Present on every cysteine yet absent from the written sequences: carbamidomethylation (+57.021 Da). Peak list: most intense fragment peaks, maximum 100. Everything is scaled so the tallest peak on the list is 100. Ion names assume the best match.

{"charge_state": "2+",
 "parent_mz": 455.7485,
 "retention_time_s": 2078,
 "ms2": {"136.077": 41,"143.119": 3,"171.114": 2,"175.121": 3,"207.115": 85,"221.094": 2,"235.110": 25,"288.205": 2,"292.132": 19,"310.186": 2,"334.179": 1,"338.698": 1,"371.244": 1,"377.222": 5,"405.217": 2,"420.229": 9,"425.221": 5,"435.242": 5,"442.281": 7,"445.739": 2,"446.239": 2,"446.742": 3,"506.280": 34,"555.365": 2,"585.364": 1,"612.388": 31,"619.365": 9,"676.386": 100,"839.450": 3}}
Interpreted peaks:
y1 +R	175.12
y2 +L	288.21
y3 +M[+15.9949]	435.24
y4 +A	506.28
y5 +L	619.37
y5^2	310.19
y6 +G	676.39
y6^2	338.70
y7 +Y	839.45
y7^2	420.23
b2 +AY	235.11
b3 +G	292.13
b4 +L	405.22
y3-CH4SO	371.24
y4-CH4SO	442.28
y5-CH4SO	555.37
y6-CH4SO	612.39
a2	207.12
a4	377.22
precursor-H2O^2	446.74
int. GL-CO	143.12
int. GL	171.11
int. YG	221.09
int. YGL	334.18
imm. Y	136.08
Candidate: AYGLAM[+15.9949]LR
Match probability: 0.99
Alternatives: none close
Chemical formula: C40H67N11O11S
Monoisotopic mass: 909.4742 Da
Share of listed intensity explained: 97%
Protein match: G-patch domain and KOW motifs-containing protein (GPKOW, Q92917)
Taxon: Homo sapiens
Observed mass: 909.482 Da
Residues whose order the peaks leave open: none

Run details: The sample under study is from Homo sapiens. Fragmented using HCD.